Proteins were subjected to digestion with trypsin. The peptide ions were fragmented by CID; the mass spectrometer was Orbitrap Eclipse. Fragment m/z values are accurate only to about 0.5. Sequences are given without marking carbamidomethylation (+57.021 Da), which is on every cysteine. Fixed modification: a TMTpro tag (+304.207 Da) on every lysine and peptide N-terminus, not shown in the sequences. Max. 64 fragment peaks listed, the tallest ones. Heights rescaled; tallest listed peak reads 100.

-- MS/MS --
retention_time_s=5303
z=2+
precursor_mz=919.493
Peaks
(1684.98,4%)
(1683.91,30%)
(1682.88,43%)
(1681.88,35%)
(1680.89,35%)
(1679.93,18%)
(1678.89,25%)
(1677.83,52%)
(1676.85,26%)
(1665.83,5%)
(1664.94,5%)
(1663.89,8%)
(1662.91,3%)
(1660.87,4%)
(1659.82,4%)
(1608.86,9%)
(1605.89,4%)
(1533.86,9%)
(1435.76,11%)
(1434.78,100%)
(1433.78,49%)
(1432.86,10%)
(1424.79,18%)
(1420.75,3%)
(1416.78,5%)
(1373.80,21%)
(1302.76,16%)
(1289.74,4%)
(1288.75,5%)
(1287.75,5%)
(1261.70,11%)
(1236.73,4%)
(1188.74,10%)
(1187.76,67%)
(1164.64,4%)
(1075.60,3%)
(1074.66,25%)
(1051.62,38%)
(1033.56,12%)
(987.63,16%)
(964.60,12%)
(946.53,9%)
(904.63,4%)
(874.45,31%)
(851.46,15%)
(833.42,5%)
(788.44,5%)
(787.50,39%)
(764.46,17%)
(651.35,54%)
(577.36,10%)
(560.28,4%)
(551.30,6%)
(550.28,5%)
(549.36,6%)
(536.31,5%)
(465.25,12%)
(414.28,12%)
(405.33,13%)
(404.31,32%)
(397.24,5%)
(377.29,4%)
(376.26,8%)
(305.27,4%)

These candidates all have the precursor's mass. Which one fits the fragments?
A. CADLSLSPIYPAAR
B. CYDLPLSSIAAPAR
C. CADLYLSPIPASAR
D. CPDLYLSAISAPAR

A - CADLSLSPIYPAAR. The number of matched b and y ions is 19 for A, 5 for B, 11 for C and 5 for D.

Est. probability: 99%
Matched peaks: {"y4-NH3": 397.24, "y4": 414.28, "b1": 465.25, "b2": 536.31, "y5-NH3": 560.28, "y5": 577.36, "b3": 651.35, "b4": 764.46, "y7": 787.50, "y7+i": 788.44, "b5-H2O": 833.42, "b5": 851.46, "y8": 874.45, "b6-H2O": 946.53, "b6": 964.60, "y9": 987.63, "b7-H2O": 1033.56, "b7": 1051.62, "y10": 1074.66, "y10+i": 1075.60, "y11": 1187.76, "y11+i": 1188.74, "b9": 1261.70, "y12": 1302.76, "y13": 1373.80, "b10": 1424.79, "b13": 1663.89, "b13+i": 1664.94}